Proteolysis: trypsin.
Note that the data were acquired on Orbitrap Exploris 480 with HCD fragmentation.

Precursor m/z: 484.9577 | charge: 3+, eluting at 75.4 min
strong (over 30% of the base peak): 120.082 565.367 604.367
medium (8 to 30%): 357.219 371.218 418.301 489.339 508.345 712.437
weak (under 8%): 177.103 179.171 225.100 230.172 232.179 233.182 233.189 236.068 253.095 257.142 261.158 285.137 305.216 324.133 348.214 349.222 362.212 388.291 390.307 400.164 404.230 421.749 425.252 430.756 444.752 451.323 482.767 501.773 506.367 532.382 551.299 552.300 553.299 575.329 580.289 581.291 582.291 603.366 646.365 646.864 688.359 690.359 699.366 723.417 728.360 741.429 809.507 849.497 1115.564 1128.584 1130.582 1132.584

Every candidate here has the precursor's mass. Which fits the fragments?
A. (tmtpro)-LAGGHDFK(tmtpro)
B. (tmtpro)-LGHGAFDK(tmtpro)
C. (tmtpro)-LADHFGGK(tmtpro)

C fits best. Ion types: b and y; matched: 5 for A, 3 for B and 14 for C.

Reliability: 99%
Identified fragments:
120.082  immonium F
225.100  int. DH-CO
253.095  int. DH
257.142  int. HF-CO
285.137  int. HF
305.216  whole tag
324.133  int. ADH
362.212  b(4)-H2O(2+)
371.218  b(4)(2+)
390.307  a(1)
400.164  int. DHF
418.301  b(1)
425.252  y(5)(2+)
444.752  b(5)(2+)
451.323  y(1)
482.767  y(6)(2+)
489.339  b(2)
501.773  b(7)(2+)
508.345  y(2)
565.367  y(3)
604.367  b(3)
712.437  y(4)
723.417  b(4)-H2O
741.429  b(4)
849.497  y(5)